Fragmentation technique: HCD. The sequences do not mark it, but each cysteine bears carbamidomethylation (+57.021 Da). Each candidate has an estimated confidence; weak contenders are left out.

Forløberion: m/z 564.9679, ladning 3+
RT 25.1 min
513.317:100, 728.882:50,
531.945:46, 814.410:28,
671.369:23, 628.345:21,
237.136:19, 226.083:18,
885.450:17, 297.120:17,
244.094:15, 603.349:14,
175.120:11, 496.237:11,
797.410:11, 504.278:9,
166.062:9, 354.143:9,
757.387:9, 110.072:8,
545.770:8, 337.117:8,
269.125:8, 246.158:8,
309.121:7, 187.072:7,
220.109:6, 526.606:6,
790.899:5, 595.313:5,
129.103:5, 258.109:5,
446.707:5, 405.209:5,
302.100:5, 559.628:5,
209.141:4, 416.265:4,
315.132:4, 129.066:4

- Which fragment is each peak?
  175.120 → y1 +R
405.209 → y3 +TE
504.278 → y4 +V
603.349 → y5 +V
671.369 → y12++
728.882 → y13++ +D
797.410 → y14++ +H
531.945 → y14+++
237.136 → b2 +VH
496.237 → b9++
545.770 → b10++ +V
595.313 → b11++ +V
209.141 → a2
110.072 → Imm-H

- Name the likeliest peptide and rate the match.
  VHDNRPASNVVVTER
Conf.: 99%